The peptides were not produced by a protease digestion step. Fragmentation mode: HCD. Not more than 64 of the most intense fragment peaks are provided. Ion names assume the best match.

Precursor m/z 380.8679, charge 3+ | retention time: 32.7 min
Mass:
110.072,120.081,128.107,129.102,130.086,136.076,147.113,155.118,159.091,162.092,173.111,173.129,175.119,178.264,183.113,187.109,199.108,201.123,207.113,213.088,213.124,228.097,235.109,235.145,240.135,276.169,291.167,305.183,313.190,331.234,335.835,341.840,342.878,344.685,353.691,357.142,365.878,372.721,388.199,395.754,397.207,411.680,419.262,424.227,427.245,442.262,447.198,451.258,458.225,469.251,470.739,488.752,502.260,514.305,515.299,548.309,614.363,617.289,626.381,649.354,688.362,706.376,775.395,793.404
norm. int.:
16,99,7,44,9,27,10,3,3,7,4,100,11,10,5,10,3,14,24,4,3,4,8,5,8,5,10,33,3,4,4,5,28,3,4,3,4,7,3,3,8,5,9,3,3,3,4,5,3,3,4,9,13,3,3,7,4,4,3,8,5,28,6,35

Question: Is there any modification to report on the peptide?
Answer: No, none to report.

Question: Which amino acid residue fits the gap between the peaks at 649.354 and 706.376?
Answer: gap=57.022; residue=glycine (G); residue mass=57.021

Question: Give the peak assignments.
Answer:
147.113,y1
291.167,y3
419.262,y4
548.309,y5
649.354,y6
706.376,y7
353.691,y7^2+
793.404,y8
397.207,y8^2+
470.739,y9^2+
201.123,b2
129.102,y1-H2O
130.086,y1-NH3
688.362,y7-H2O
344.685,y7-H2O^2+
775.395,y8-H2O
388.199,y8-H2O^2+
183.113,b2-H2O
173.129,a2
207.113,int. FS-CO
235.109,int. FS
120.081,imm(F)

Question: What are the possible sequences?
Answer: SIFSGTEKGSK 0.99